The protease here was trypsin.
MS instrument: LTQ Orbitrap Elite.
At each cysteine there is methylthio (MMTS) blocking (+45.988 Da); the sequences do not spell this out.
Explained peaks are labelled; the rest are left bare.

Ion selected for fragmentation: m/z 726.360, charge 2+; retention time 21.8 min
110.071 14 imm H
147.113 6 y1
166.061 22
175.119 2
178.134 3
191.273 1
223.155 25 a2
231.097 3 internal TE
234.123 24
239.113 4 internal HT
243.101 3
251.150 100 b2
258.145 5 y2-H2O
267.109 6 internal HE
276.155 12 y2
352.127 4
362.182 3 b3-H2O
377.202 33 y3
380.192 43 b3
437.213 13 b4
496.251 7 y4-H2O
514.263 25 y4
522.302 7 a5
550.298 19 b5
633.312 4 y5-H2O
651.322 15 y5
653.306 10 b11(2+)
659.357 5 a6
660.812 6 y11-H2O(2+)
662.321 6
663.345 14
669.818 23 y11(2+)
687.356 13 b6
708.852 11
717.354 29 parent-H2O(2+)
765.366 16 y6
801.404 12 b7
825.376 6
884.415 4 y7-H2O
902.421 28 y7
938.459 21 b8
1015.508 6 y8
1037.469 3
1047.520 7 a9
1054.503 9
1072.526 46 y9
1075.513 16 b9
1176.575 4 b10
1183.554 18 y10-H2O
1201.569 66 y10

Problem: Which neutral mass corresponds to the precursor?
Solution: Neutral mass = 2 × (m/z − 1.00728) = 1450.705 Da.

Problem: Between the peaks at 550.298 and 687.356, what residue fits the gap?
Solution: The spacing of 137.058 matches histidine (H), whose residue mass is 137.059.

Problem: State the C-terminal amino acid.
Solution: That is lysine (K).

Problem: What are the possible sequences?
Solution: LHEGLHNHHTEK - 0.99

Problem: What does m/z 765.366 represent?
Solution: The signal at m/z 765.366 is annotated y6: the last 6 residues (NHHTEK), charge 1+.

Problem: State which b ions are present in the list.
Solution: b2, b3, b4, b5, b6, b7, b8, b9, b10 and b11.

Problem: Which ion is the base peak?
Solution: Peak at m/z 251.150, assigned b2: the first 2 residues (LH), charge 1+.